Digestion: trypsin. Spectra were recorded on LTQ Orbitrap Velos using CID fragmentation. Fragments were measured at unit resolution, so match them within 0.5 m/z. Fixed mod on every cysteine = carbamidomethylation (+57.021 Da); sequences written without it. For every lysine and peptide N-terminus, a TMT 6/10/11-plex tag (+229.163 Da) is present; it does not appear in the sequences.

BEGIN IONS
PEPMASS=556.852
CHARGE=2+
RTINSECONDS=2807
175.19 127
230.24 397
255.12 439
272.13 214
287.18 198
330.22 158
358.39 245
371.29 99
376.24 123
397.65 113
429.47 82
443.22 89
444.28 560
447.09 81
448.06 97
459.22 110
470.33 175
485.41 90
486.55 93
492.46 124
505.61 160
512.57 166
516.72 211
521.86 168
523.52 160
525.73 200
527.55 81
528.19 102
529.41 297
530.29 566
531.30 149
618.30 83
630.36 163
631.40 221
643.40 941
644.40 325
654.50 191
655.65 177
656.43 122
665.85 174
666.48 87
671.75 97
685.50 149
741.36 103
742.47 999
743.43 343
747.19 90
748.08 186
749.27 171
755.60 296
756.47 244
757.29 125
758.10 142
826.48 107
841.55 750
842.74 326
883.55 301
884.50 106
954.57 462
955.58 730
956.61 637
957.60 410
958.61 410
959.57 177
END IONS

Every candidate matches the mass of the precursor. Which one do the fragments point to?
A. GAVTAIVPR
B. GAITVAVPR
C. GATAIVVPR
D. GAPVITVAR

It is C, GATAIVVPR. The counts of b and y ions that match are 10 for A, 10 for B, 14 for C and 5 for D.

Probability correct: 0.99
Fragment ions:
| m/z | ion |
|---|---|
| 175.19 | y1 |
| 255.12 | y2-NH3 |
| 272.13 | y2 |
| 287.18 | b1 |
| 330.22 | a2 |
| 371.29 | y3 |
| 459.22 | b3 |
| 470.33 | y4 |
| 530.29 | b4 |
| 531.30 | b4 isotope |
| 643.40 | b5 |
| 644.40 | b5 isotope |
| 654.50 | y6 |
| 742.47 | b6 |
| 743.43 | b6 isotope |
| 755.60 | y7 |
| 826.48 | y8 |
| 841.55 | b7 |
| 842.74 | b7 isotope |